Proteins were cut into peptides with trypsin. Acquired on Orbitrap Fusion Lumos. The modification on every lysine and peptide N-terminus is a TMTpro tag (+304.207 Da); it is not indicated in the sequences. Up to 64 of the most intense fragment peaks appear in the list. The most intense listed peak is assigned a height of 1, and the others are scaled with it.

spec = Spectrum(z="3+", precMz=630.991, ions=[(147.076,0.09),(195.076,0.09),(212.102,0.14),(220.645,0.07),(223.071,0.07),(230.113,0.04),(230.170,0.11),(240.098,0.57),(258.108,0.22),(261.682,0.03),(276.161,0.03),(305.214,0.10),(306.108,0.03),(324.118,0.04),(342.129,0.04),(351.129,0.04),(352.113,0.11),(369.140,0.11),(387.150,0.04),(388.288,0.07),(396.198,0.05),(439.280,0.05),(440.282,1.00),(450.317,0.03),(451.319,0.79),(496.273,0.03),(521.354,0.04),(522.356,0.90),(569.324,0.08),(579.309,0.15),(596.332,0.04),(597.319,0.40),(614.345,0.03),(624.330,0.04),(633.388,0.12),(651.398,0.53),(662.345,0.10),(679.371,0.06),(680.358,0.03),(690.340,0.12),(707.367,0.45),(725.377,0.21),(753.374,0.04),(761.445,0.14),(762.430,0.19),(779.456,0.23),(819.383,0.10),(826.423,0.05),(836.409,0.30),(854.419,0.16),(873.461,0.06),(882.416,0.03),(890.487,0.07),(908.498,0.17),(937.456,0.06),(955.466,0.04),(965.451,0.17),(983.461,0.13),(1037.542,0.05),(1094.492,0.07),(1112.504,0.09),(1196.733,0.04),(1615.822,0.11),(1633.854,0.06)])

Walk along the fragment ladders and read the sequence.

The neutral mass is 1889.951 Da for the 3+ precursor at m/z 630.991.

Stepping through the y ions from the C-terminus, beginning from water plus a proton (19.018):
y1 451.319: +432.301 = K(+304.21)
y2 522.356: +71.037 = A
y3 651.398: +129.042 = E
y4 779.456: +128.058 = Q
y5 908.498: +129.042 = E
y6 1037.542: +129.044 = E
From the last y ion up to MH+: 853.42 = an unassigned stretch

b series, N-terminal residue first, counted from a proton (1.007):
b(n) 725.377: +724.370 = an unassigned stretch
b(n) 854.419: +129.042 = E
b(n) 983.461: +129.042 = E
b(n) 1112.504: +129.043 = E

These steps get as far as [gap 724.370]EEEQEAK, leaving the gaps open.

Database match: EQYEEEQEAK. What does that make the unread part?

724.370 Da is (tmtpro)-EQY, whose residues add up to 724.372.
Calculated mass 1889.950 Da; observed 1889.951 Da.

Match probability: 0.85
Other contenders: EYQEEEQEAK (0.10)
Matched peaks, taking the likeliest candidate: 230.113 = int(EQ-CO), 240.098 = int(EQ-H2O), 258.108 = int(EQ), 261.682 = y2++, 305.214 = cleaved tag, 369.140 = int(EEQ-H2O), 387.150 = int(EEQ), 451.319 = y1, 522.356 = y2, 633.388 = y3-H2O, 651.398 = y3, 707.367 = b3-H2O, 725.377 = b3, 761.445 = y4-H2O, 762.430 = y4-NH3, 779.456 = y4, 826.423 = a4, 836.409 = b4-H2O, 854.419 = b4, 890.487 = y5-H2O, 908.498 = y5, 955.466 = a5, 965.451 = b5-H2O, 983.461 = b5, 1037.542 = y6, 1094.492 = b6-H2O, 1112.504 = b6